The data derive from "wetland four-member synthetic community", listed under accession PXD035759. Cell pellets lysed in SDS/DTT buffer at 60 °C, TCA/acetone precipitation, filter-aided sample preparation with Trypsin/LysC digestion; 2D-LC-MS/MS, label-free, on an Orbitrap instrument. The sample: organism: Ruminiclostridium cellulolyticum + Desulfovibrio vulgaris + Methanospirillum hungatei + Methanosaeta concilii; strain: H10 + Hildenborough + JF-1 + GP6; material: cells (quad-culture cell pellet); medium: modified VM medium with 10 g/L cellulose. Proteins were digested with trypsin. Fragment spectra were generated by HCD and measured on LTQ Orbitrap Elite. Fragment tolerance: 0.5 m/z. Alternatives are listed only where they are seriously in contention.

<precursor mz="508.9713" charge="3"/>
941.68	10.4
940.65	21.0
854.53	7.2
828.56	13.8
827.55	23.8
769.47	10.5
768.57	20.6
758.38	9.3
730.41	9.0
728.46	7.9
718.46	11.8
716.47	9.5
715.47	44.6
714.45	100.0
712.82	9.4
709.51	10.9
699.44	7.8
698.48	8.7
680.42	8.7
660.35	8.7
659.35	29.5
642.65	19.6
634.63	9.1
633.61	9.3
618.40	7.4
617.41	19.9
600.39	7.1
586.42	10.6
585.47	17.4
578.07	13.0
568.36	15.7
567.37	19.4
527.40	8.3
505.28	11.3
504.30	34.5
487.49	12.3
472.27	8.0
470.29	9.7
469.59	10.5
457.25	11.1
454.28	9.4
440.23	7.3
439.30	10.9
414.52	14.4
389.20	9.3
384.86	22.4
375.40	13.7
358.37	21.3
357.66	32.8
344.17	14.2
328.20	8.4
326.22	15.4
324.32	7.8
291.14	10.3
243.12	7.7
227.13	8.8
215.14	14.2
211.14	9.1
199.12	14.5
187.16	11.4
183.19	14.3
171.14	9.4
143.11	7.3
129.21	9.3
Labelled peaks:
  357.66 y6++
  389.20 y3
  414.52 y7++
  454.28 b5-H2O
  472.27 b5
  504.30 y4
  505.28 y4 iso1
  527.40 y9++
  567.37 b6-H2O
  578.07 y10++
  585.47 b6
  600.39 y5-NH3
  617.41 y5
  618.40 y5 iso1
  642.65 y11++
  680.42 b7-H2O
  698.48 b7
  714.45 y6
  715.47 y6 iso1
  827.55 y7
  828.56 y7 iso1
  940.65 y8
  941.68 y8 iso1
Suggested sequence: AGIETIILPIDNKK (confidence 0.99)
Chemical formula: C69H121N17O21 | Share of listed intensity explained: 49% | Protein match: Lon protease (lon, B8I6Q4) | Position in protein: 732-745 | Taxon: Ruminiclostridium cellulolyticum | Neutral mass: 1523.892 Da | Order not fixed by the main ion series: A1-I3, N12-K14